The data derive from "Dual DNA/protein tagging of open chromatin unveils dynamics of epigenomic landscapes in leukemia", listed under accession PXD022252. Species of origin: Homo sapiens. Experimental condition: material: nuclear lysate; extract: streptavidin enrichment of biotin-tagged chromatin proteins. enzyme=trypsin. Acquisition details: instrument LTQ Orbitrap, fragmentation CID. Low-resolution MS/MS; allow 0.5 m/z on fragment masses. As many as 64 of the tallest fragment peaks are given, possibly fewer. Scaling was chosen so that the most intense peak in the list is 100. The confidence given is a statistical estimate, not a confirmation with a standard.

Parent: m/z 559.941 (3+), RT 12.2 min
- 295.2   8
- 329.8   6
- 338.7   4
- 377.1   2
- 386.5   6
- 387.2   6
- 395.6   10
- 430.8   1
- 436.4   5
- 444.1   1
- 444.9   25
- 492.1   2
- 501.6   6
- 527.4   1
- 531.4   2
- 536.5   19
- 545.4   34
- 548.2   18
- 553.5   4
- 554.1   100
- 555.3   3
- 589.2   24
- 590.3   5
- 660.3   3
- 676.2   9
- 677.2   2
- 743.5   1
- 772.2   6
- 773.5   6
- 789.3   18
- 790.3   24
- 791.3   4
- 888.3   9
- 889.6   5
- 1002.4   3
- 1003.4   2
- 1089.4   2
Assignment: (+229.16)-TLTDEVNSPDSDR
Match probability: 99%
Modified residues: a TMT 6/10/11-plex tag on the N-terminus | Elemental formula: C65[13C]4H113N18[15N]O29 | Theoretical neutral mass: 1676.8056 Da | Explained intensity: 81% | Cleavages seen: 7 of 12 | Protein match: SWI/SNF complex subunit SMARCC2 (SMARCC2, Q8TAQ2) | Residues: 276-288 | Organism: Homo sapiens | Observed mass: 1676.801 Da | Stretches of unproven order: T1-D4, S11-R13
Peaks accounted for:
  295.2 y(5)++
  338.7 y(6)++
  377.1 y(3)
  395.6 y(7)++
  444.9 b(6)++
  492.1 y(4)
  536.5 b(8)-H2O++
  545.4 b(8)++ or b(3)
  554.1 precursor-H2O+++
  589.2 y(5)
  590.3 y(5) isotope
  660.3 b(4)
  676.2 y(6)
  677.2 y(6) isotope
  772.2 y(7)-H2O
  789.3 b(5)
  790.3 y(7)
  791.3 y(7) isotope
  888.3 b(6)
  1002.4 b(7)
  1003.4 b(7) isotope
  1089.4 b(8)